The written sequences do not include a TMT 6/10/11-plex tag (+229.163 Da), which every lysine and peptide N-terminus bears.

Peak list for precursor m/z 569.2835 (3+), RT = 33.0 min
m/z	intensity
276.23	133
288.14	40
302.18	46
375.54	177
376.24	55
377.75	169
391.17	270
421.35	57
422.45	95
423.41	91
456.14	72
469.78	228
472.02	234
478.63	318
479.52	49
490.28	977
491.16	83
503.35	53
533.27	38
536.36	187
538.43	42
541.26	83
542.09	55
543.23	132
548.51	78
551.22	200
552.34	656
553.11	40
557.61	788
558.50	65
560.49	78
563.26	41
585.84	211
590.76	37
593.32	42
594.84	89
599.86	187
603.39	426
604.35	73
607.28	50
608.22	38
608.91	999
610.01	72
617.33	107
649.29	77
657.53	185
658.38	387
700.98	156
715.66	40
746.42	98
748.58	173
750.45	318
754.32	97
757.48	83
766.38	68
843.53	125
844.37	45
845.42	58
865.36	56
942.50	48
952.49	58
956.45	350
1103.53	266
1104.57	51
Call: TFEM[Oxidation]SDFIVDTR [99%]
Formula: C72[13C]4H117N16[15N]O25S | Monoisotopic mass: 1704.8232 Da | Explained intensity: 63% | Source protein: Filamin-B (FLNB, O75369) | Organism: Homo sapiens | Precursor neutral mass: 1704.829 Da | Residues whose order the peaks leave open: T1-E3
Peak annotations:
- y2, 276.23
- y5^2, 302.18
- y6^2, 375.54
- b4^2, 377.75
- y3, 391.17
- b6-H2O^2, 469.78
- b6^2, 478.63
- y4, 490.28
- y4 13C, 491.16
- y9-H2O^2, 541.26
- b7-H2O^2, 543.23
- b7^2, 552.34
- b8-H2O^2, 599.86
- y5, 603.39
- y5 13C, 604.35
- b3, 607.28
- b8^2, 608.91
- b9^2, 658.38
- y6, 750.45
- b4, 754.32
- b11-H2O^2, 757.48
- b11^2, 766.38
- y7, 865.36
- y8, 952.49
- b6, 956.45
- b7, 1103.53
- b7 13C, 1104.57

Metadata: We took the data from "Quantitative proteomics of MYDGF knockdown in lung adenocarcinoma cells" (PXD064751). The sample derives from Homo sapiens. Digest: trypsin. MS instrument: Orbitrap Fusion Lumos | fragmentation: CID. Fragment m/z values are accurate only to about 0.5.